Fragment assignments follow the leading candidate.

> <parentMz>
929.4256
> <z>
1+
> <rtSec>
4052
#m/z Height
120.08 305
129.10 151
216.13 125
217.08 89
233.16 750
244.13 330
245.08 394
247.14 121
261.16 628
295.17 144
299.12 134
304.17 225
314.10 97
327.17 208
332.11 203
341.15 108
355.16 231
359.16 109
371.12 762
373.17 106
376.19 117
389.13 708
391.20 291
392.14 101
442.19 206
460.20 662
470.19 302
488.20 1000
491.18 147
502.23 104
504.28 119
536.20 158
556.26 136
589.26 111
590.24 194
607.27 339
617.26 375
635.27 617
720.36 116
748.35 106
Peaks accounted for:
295.17 → y2 +IY
245.08 → b2 +DE
332.11 → b3 +S
389.13 → b4 +G
488.20 → b5 +V
635.27 → b6 +F
748.35 → b7 +I
371.12 → b4-H2O
470.19 → b5-H2O
617.26 → b6-H2O
217.08 → a2
460.20 → a5
607.27 → a6
720.36 → a7
233.16 → FI-CO internal
244.13 → SGV internal
247.14 → VF internal
261.16 → FI internal
304.17 → GVF internal
373.17 → ESGV internal
391.20 → SGVF internal
120.08 → immonium F
Call: DESGVFIY
Reliability: 0.99
Lower-ranked matches: nothing close
PTMs: none
Molecular formula: C43H60N8O15
Calculated mass: 928.4178 Da
Backbone bonds with an ion: 6 of 7
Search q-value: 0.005
Protein: Coatomer subunit alpha (COPA, P53621)
Residues: 536-543
Neutral mass: 928.418 Da
Residues the ladder does not order: D1-E2

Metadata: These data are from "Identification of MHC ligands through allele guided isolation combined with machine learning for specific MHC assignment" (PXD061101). Species of origin: Homo sapiens. Sample preparation did not include digestion with a protease. Measured on Q Exactive (HCD).